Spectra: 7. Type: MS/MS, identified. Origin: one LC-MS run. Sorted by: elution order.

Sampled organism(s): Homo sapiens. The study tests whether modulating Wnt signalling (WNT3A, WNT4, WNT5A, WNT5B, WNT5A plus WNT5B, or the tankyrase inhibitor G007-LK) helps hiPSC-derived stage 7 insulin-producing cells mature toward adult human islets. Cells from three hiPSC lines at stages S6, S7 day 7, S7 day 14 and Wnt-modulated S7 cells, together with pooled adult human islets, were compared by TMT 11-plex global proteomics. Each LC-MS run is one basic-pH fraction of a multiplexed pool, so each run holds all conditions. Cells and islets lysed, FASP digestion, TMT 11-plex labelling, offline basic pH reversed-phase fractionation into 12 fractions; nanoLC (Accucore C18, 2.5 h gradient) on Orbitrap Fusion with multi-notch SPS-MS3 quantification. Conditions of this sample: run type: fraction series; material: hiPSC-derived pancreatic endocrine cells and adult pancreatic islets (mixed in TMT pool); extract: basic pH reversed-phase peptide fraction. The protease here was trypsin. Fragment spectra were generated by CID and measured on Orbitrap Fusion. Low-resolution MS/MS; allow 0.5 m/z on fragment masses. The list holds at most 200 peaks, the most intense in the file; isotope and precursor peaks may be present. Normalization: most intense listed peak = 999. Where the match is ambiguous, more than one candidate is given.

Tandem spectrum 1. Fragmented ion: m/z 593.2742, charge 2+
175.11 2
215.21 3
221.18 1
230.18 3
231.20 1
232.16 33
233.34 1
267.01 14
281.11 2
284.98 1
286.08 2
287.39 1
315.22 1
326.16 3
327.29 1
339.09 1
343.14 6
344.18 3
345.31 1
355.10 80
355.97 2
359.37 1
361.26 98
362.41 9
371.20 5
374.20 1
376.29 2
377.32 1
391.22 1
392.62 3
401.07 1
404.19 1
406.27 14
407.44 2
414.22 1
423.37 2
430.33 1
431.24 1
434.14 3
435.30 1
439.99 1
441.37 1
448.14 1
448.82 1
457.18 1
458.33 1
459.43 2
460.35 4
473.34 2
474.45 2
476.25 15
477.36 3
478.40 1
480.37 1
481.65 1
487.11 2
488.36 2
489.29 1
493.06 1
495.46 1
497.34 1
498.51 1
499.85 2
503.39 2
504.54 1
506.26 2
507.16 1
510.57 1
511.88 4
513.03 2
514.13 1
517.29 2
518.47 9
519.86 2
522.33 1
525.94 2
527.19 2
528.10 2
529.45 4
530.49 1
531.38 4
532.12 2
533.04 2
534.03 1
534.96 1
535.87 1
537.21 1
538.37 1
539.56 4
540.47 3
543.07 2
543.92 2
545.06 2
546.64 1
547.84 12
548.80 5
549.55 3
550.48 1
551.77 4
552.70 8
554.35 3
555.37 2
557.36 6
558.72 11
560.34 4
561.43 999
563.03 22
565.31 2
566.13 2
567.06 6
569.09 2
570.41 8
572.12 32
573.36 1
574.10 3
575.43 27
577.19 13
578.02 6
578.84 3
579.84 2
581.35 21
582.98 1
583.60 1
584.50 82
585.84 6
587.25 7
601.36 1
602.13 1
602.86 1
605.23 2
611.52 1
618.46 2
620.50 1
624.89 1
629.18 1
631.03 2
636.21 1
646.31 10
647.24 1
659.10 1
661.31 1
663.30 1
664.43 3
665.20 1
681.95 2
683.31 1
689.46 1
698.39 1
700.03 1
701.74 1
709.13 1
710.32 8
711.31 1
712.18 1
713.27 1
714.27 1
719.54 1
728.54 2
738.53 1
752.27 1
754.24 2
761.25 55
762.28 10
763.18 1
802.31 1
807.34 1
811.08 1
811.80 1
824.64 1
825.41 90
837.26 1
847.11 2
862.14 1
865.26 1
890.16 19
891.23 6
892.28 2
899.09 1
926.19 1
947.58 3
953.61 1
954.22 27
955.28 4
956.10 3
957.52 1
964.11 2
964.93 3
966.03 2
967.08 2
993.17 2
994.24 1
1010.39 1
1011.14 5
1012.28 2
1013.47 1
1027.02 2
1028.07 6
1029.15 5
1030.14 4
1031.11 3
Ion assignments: 232.16 y2 +GR, 361.26 y3 +E, 581.35 b3 +(+229.16)-GFM(+15.99), 825.41 b5 +ED, 584.50 precursor-H2O++, 362.41 y3 isotope
Possible peptides: {"(+229.16)-GFM(+15.99)EDEGR": "99%"}
Mods: a TMT 6/10/11-plex tag on the N-terminus and oxidation on M3 | Precursor mass error: +0.3 ppm | From protein: General transcription factor 3C polypeptide 1 (GTF3C1, Q12789)

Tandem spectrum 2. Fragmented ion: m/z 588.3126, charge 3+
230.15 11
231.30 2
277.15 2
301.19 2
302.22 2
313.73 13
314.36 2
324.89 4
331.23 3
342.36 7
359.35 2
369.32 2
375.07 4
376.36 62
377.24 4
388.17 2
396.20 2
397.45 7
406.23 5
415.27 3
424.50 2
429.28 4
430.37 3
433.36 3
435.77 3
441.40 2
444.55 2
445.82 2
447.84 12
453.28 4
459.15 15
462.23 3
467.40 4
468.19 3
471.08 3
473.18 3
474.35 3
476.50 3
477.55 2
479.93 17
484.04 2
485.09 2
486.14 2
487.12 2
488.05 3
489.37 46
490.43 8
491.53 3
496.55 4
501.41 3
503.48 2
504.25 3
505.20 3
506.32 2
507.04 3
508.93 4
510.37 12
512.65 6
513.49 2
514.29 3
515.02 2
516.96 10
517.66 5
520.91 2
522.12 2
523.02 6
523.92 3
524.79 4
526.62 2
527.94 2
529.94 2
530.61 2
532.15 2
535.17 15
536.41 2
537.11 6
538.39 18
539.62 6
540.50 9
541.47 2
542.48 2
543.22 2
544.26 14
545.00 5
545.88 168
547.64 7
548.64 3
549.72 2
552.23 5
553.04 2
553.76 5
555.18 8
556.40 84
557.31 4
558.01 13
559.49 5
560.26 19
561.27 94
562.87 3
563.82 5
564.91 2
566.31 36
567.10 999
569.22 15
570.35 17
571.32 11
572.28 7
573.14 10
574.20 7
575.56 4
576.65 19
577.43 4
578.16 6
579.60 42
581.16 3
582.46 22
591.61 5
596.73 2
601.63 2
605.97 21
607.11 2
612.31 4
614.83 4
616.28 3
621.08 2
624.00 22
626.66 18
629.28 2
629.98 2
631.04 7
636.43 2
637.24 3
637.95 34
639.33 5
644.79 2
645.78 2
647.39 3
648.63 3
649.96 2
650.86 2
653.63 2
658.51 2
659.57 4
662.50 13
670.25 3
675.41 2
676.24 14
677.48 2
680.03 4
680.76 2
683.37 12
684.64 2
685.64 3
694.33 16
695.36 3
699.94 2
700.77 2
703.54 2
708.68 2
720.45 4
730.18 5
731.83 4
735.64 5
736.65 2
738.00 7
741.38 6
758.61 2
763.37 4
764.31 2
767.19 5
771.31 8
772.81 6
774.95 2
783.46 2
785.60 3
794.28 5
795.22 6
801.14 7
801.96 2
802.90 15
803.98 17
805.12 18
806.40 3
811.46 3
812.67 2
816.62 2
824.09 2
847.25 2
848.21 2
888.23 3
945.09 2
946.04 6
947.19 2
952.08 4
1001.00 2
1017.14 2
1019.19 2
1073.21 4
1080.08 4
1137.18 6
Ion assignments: 376.36 y1 +K(+229.16), 489.37 y2 +L, 637.95 b9++, 582.46 precursor-H2O+++, 377.24 y1 isotope, 490.43 y2 isotope
Possible peptides: {"(+229.16)-AM(+15.99)VEEM(+15.99)QGHLK(+229.16)": "90%"}
Mods: a TMT 6/10/11-plex tag on the N-terminus, oxidation on M2, oxidation on M6 and a TMT 6/10/11-plex tag on K11 | Precursor mass error: +0.0 ppm | From protein: Transducin beta-like protein 2 (TBL2, Q9Y4P3)

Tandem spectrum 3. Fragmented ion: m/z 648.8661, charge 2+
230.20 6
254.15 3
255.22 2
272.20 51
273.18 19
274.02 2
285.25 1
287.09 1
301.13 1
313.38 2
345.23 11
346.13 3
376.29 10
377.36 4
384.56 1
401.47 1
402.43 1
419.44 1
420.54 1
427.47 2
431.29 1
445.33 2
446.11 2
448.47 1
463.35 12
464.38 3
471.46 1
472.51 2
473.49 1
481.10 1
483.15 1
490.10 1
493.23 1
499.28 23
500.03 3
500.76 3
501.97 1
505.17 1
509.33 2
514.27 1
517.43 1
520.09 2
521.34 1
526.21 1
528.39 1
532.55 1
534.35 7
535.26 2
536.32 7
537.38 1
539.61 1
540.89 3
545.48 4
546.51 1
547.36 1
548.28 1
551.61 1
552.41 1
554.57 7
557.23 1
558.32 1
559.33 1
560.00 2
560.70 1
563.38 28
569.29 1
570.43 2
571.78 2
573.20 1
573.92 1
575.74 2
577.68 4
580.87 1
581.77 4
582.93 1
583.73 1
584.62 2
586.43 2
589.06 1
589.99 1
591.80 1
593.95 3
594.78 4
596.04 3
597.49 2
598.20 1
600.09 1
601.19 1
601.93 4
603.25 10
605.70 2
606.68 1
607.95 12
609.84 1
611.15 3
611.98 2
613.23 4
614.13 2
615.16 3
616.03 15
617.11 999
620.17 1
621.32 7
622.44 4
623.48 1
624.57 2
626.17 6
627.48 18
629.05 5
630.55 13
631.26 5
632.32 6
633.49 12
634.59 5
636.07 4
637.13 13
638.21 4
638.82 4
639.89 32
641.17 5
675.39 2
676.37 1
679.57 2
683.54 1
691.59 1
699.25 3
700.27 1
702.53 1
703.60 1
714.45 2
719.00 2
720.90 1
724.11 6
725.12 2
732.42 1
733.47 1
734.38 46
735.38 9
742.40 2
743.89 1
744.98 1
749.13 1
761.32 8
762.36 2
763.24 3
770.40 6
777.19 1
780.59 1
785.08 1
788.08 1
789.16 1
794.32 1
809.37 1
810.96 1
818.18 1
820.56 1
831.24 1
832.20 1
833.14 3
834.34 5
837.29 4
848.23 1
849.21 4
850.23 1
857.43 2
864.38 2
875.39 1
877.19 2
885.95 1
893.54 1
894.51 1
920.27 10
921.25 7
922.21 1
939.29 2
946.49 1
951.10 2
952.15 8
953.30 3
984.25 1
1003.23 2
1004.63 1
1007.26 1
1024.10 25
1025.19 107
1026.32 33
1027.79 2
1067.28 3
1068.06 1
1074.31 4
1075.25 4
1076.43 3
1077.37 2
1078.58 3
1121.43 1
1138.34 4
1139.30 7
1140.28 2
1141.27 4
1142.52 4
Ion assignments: 734.38 y5, 563.38 b3 +(+229.16)-M(+15.99)AD, 639.89 precursor-H2O++, 735.38 y5 isotope
Possible peptides: {"(+229.16)-M(+15.99)ADSLASK(+229.16)": "90%"}
Mods: a TMT 6/10/11-plex tag on the N-terminus, oxidation on M1 and a TMT 6/10/11-plex tag on K8 | Precursor mass error: +1.2 ppm | From protein: BET1-like protein (BET1L, Q9NYM9)

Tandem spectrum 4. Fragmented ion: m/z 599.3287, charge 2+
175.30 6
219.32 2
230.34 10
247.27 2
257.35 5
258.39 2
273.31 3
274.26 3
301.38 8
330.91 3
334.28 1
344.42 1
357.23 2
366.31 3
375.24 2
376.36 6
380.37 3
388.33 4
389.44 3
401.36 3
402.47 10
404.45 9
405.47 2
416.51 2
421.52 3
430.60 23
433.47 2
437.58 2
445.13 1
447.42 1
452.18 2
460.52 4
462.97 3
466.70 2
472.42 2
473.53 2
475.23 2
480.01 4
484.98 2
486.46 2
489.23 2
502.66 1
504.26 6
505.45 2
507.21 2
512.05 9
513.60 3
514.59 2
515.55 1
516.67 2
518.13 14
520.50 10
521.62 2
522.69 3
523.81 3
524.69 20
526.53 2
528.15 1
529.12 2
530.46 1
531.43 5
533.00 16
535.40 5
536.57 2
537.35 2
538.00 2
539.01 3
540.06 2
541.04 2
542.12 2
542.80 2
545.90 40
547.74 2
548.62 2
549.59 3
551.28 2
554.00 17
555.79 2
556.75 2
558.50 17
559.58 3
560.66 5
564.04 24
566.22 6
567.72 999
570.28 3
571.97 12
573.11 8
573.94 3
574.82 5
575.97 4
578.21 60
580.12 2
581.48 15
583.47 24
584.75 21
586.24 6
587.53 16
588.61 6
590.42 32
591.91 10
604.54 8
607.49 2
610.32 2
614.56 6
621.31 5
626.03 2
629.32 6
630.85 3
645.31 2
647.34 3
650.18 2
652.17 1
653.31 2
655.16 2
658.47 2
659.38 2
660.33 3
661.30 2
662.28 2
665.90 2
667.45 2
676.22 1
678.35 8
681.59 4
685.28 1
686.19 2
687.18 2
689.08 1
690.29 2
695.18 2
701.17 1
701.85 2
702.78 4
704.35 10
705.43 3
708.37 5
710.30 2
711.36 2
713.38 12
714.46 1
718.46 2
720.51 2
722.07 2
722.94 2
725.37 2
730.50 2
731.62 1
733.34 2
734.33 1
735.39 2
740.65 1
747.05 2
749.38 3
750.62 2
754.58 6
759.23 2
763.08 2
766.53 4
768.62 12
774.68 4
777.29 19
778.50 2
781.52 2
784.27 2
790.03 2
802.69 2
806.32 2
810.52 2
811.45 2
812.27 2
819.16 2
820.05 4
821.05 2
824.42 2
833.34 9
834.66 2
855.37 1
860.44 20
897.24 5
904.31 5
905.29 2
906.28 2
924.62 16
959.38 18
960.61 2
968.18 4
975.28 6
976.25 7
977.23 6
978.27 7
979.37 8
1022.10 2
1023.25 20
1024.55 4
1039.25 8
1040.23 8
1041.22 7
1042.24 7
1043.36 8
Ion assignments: 430.60 b2 +(+229.16)-AE, 590.42 precursor-H2O++
Possible peptides: {"(+229.16)-AEM(+15.99)TVFVR": "90%"}
Mods: a TMT 6/10/11-plex tag on the N-terminus and oxidation on M3 | Precursor mass error: +0.2 ppm | From protein: Heme-binding protein 2 (HEBP2, Q9Y5Z4)

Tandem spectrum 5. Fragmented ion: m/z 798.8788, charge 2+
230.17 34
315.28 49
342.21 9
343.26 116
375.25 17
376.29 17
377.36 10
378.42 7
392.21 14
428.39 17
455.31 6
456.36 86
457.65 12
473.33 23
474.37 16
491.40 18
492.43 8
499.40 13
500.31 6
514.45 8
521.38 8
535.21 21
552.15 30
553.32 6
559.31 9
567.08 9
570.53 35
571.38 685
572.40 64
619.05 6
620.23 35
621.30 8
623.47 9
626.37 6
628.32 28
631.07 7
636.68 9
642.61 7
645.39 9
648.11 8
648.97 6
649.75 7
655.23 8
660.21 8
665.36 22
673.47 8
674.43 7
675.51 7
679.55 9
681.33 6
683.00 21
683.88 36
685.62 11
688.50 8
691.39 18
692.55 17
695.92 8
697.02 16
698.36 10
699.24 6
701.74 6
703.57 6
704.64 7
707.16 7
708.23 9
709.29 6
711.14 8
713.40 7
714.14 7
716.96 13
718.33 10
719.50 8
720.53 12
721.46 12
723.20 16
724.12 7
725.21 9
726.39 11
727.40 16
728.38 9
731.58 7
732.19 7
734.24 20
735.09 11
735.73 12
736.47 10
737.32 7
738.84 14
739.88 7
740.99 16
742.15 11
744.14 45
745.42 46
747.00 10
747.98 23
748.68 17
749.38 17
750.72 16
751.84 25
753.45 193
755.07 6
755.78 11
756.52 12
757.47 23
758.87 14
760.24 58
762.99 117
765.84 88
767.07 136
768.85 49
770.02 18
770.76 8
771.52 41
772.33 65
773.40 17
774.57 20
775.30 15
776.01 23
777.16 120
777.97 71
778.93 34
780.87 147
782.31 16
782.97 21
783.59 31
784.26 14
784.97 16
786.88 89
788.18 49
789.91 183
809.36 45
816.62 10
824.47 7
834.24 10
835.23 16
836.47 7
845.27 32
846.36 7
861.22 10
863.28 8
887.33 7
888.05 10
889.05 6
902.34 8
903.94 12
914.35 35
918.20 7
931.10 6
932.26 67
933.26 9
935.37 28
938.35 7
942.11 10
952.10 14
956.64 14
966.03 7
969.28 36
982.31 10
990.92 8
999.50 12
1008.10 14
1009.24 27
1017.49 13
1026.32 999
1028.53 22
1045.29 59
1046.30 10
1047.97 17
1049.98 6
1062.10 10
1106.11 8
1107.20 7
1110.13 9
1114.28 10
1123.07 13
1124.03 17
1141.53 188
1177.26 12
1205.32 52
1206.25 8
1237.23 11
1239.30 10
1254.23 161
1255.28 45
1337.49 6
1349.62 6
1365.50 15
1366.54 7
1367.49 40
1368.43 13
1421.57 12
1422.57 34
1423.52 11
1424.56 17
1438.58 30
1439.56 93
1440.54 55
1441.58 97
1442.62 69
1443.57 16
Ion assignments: 552.15 y4, 665.36 y5 +L, 809.36 y7 +GS, 969.28 y8 +C(+57.02), 1026.32 y9 +G, 1141.53 y10 +D, 1254.23 y11 +L, 343.26 b1 +(+229.16)-L, 456.36 b2 +L, 571.38 b3 +D, 628.32 b4 +G, 788.18 b5 +C(+57.02), 845.27 b6 +G, 932.26 b7 +S, 1045.29 b8 +L, 1422.57 b11 +C(+57.02)C(+57.02)G, 535.21 y4-NH3, 1009.24 y9-NH3, 914.35 b7-H2O, 315.28 a1, 760.24 a5, 789.91 precursor-H2O++, 572.40 b3 isotope, 846.36 b6 isotope, 933.26 b7 isotope, 1046.30 b8 isotope, 1255.28 y11 isotope, 1423.52 b11 isotope
Possible peptides: {"(+229.16)-LLDGC(+57.02)GSLC(+57.02)C(+57.02)GR": "99%"}
Mods: a TMT 6/10/11-plex tag on the N-terminus, carbamidomethylation on C5, carbamidomethylation on C9 and carbamidomethylation on C10 | Precursor mass error: +0.6 ppm | From protein: Protein Wnt-10b (WNT10B, O00744)

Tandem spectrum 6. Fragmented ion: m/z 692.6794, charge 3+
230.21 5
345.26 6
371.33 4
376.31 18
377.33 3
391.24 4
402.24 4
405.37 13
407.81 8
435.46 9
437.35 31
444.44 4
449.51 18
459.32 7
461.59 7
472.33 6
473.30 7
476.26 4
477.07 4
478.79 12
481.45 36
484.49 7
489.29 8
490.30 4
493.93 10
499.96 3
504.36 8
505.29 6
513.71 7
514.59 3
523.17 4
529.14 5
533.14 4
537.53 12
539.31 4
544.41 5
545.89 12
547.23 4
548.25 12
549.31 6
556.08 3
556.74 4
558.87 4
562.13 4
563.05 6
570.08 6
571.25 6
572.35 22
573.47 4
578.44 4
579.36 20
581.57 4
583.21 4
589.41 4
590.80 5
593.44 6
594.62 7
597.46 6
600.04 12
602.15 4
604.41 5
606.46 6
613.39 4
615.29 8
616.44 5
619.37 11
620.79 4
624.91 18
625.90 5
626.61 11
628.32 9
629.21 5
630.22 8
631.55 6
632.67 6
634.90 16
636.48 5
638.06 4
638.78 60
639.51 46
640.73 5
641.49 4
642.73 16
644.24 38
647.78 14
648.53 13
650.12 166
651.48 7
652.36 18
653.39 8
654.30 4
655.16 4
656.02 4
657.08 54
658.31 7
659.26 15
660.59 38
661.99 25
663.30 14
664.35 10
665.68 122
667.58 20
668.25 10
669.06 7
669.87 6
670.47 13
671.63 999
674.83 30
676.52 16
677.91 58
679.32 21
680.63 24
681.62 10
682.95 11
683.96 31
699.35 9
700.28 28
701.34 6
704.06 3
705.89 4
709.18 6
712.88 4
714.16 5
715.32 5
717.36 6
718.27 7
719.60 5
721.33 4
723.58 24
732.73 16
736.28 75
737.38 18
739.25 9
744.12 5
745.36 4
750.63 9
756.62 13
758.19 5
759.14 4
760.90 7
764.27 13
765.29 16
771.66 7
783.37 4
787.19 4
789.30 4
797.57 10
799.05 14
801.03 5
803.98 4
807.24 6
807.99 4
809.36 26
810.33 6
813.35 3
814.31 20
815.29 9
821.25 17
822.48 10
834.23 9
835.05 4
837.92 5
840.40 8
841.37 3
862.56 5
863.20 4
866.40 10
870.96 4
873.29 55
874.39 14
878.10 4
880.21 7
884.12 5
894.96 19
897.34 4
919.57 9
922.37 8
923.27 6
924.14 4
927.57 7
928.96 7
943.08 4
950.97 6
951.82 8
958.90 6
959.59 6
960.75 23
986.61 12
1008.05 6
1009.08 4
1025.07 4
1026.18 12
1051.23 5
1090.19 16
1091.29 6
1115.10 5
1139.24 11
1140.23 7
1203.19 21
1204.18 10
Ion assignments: 679.32 y5, 736.28 y6 +G, 873.29 y7 +H, 437.35 y7++, 809.36 y13++, 572.35 b4, 700.28 b5 +Q, 573.47 b4 isotope, 701.34 b5 isotope, 737.38 y6 isotope, 874.39 y7 isotope
Possible peptides: {"(+229.16)-DGGLQNM(+15.99)ELHGMIM(+15.99)LR": "85%"}
Mods: a TMT 6/10/11-plex tag on the N-terminus, oxidation on M7 and oxidation on M14 | Precursor mass error: -0.1 ppm | From protein: Coatomer subunit delta (ARCN1, P48444)

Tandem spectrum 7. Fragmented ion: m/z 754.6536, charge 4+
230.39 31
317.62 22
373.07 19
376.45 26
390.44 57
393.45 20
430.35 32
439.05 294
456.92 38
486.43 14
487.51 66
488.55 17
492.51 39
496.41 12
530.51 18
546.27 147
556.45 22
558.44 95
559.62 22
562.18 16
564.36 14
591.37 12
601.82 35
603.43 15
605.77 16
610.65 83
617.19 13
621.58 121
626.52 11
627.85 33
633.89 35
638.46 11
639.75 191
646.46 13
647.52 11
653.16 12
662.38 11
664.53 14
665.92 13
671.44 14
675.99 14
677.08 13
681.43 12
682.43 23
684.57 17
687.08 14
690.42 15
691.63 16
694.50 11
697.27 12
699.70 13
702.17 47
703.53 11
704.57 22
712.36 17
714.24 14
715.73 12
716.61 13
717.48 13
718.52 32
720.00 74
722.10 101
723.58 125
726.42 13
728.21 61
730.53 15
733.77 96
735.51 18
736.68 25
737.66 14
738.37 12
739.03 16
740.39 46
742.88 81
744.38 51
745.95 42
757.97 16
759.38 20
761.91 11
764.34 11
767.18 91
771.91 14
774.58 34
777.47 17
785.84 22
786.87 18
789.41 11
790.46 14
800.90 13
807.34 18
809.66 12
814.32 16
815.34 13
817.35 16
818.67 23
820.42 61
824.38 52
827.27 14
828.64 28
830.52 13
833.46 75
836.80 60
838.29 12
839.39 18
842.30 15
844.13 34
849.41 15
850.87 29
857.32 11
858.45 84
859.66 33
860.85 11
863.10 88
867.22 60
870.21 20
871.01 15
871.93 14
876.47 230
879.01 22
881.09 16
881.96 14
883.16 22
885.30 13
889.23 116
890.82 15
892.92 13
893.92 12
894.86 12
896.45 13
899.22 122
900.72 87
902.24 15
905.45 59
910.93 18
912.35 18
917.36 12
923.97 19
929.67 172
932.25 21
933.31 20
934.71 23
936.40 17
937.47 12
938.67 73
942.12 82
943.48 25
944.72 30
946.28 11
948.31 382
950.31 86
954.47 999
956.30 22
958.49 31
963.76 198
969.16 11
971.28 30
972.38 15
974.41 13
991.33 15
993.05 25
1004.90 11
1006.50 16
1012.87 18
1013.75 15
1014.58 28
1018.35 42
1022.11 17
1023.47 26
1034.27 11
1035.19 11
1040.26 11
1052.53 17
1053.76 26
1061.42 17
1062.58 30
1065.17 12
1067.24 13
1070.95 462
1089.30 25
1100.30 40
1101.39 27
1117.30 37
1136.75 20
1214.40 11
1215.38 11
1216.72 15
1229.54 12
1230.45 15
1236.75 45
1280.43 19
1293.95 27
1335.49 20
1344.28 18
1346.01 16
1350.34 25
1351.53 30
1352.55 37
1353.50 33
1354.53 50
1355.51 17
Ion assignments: 876.47 y5, 439.05 y5++, 546.27 y7++ +VD, 610.65 y8++ +E, 723.58 y10++ +PE, 767.18 y11++ +S, 958.49 y14++ +NLR, 639.75 y14+++, 1136.75 y17++ +NLE, 863.10 y20+++ +GAW, 1350.34 y21++ +L, 900.72 y21+++, 430.35 b2 +(+229.16)-SL, 558.44 b4 +GA, 744.38 b5 +W, 858.45 b6 +N, 742.88 b11++, 899.22 b14++ +SPE, 963.76 b15++ +E, 1070.95 b17++ +VD, 948.31 b21+++, 733.77 b11-H2O++ or b11-NH3++, 954.47 b15-H2O++ or b7-NH3, 559.62 b4 isotope
Possible peptides: {"(+229.16)-SLGAWNLENLRSPEEVDK(+229.16)ESQR": "99%"}
Mods: a TMT 6/10/11-plex tag on the N-terminus and a TMT 6/10/11-plex tag on K18 | Precursor mass error: +0.9 ppm | From protein: Nestin (NES, P48681)